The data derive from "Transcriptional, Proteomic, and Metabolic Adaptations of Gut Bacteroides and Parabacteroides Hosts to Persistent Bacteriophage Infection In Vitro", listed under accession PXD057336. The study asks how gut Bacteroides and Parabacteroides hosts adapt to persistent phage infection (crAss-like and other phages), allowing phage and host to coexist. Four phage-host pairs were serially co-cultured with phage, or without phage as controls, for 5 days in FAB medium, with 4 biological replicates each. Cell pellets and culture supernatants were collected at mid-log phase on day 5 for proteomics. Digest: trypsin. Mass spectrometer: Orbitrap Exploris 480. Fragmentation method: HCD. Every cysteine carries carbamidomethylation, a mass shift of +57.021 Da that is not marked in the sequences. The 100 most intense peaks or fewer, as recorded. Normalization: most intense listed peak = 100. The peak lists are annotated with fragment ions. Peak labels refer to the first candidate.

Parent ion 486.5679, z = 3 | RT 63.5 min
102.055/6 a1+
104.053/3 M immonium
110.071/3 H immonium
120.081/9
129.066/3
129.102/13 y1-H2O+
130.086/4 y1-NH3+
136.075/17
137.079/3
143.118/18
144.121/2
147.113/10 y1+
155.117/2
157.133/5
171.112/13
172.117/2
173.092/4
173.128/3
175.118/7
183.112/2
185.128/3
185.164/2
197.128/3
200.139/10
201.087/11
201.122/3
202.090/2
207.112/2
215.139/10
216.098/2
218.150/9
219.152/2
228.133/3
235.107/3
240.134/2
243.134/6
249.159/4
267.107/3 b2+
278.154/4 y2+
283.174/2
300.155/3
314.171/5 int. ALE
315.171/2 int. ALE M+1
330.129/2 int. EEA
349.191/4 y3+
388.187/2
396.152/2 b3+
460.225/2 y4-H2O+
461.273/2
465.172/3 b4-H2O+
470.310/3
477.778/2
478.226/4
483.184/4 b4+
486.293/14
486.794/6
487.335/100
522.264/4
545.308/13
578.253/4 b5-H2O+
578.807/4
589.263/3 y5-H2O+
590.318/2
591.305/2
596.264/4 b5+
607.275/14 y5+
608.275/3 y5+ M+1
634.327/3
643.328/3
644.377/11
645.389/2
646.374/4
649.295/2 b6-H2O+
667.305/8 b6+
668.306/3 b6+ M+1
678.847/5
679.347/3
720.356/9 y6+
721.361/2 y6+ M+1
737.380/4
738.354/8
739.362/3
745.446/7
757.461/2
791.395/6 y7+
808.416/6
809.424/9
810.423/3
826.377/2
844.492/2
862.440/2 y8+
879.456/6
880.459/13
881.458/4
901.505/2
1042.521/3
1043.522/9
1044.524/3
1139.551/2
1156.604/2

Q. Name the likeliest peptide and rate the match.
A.
1) EHESLAALEEAMK [0.99]
Probably mixed in: VAELYAAFEKDAK (3+, m/z 485.59): 171.11 is b2+, 218.15 is y2+, 300.16 is b3+, 461.27 is y4+, 590.32 is y5+, 737.38 is y6+, 808.42 is y7+, 879.46 is y8+, 1042.52 is y9+